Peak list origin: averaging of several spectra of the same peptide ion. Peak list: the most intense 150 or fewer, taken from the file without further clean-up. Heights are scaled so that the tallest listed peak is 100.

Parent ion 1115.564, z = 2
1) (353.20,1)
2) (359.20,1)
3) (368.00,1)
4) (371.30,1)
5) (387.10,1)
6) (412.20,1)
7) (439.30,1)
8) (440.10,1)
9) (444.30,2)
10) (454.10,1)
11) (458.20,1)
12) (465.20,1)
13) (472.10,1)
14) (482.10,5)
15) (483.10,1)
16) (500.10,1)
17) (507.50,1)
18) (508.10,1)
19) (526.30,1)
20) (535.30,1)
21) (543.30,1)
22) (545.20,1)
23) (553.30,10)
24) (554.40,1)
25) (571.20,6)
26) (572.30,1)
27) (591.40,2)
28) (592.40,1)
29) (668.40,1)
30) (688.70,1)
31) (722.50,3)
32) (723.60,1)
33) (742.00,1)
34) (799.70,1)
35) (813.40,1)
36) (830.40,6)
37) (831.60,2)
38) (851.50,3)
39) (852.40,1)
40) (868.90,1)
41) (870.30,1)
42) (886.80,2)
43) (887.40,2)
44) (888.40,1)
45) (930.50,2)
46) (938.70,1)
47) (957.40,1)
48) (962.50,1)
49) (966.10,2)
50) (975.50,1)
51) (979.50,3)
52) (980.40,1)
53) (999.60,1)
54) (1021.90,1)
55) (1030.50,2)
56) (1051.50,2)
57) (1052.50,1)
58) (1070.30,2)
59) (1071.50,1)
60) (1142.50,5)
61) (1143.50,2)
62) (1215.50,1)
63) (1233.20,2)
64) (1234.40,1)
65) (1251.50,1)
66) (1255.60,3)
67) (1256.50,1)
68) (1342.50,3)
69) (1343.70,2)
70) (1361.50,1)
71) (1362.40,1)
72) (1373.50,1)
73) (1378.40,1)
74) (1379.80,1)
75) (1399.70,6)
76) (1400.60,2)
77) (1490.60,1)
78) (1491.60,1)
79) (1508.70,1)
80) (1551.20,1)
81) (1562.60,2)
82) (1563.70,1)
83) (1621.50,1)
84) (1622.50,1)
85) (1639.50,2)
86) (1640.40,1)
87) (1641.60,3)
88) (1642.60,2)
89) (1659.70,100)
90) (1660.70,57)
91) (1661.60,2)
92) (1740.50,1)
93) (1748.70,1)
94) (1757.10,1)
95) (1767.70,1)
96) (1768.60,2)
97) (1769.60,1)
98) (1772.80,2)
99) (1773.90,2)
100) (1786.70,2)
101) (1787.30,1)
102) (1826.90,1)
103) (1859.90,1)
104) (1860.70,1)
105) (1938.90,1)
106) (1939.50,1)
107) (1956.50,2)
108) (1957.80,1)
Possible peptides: {"VAEASIPYGSLYQEMFGLVR": 0.99}
Matched intensity: 74%
Bonds covered: 11 of 19
From protein: Pyruvate kinase (pyk1, Q10208)
Species: Schizosaccharomyces pombe
Assigned peaks: 444.30 [y4]; 553.30 [b6-18]; 554.40 [b6-18 isotope]; 571.20 [b6]; 572.30 [b6 isotope]; 591.40 [y5]; 592.40 [y5 isotope]; 722.50 [y6]; 723.60 [y6 isotope]; 830.40 [y14^2+]; 851.50 [y7]; 852.40 [y7 isotope]; 887.40 [y15^2+]; 979.50 [y8]; 980.40 [y8 isotope]; 1142.50 [y9]; 1143.50 [y9 isotope]; 1255.60 [y10]; 1256.50 [y10 isotope]; 1342.50 [y11]; 1343.70 [y11 isotope]; 1399.70 [y12]; 1400.60 [y12 isotope]; 1641.60 [y14-18]; 1642.60 [y14-18 isotope]; 1659.70 [y14]; 1660.70 [y14 isotope]; 1772.80 [y15]; 1773.90 [y15 isotope]

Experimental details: Biological source: Schizosaccharomyces pombe. The technique used to fragment the peptides was CID. MS2 resolution: low (0.5 m/z tolerance).